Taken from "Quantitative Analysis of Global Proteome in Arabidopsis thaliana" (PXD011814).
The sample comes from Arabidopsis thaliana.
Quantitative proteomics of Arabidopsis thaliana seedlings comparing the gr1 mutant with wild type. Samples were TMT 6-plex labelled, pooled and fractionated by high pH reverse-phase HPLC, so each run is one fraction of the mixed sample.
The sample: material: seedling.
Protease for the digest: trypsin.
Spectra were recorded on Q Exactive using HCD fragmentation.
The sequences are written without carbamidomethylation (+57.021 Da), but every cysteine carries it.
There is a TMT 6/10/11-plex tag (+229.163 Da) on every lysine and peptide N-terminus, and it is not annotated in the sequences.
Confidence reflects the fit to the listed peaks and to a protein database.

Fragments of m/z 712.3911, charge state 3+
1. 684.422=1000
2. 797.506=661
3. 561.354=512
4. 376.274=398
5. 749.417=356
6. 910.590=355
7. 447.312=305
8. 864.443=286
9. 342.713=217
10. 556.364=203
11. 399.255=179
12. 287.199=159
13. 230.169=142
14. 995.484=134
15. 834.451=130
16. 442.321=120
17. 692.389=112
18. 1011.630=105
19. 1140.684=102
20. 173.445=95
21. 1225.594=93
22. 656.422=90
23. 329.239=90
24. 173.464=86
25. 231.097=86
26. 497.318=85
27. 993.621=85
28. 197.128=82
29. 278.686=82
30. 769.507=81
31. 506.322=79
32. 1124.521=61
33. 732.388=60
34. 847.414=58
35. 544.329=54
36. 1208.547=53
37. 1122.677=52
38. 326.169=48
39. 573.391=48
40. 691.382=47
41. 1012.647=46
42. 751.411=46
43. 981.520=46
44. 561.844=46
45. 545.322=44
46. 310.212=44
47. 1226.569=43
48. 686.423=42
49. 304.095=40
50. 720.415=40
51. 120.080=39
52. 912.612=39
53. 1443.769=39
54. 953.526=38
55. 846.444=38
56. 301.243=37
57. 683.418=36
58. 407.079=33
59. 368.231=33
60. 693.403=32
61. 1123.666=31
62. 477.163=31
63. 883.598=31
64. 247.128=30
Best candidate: VLNQLLTEMDGMNAK (99%)
Mods: only the fixed ones | Formula: C86[13C]8H161N21[15N]2O28S2 | Calculated monoisotopic mass: 2134.1532 Da | Precursor mass error: -0.8 ppm | Backbone bonds with an ion: 14 of 14 | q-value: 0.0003 | Measured neutral mass: 2134.151 Da | Order not fixed by the main ion series: none
Peak identities: 684.422 b4, 797.506 b5, 561.354 y3, 376.274 y1, 749.417 y5, 910.590 b6, 447.312 y2, 864.443 y6, 556.364 b3, 230.169 tag ion, 995.484 y7, 442.321 b2, 692.389 y4, 1011.630 b7, 1140.684 b8, 329.239 b1, 231.097 int TE, 993.621 b7-18, 769.507 a5, 1124.521 y8, 732.388 y5-17, 544.329 y3-17, 1208.547 y9-17, 1122.677 b8-18, 304.095 int MDG, 1443.769 b11, 301.243 a1, 477.163 int TEMD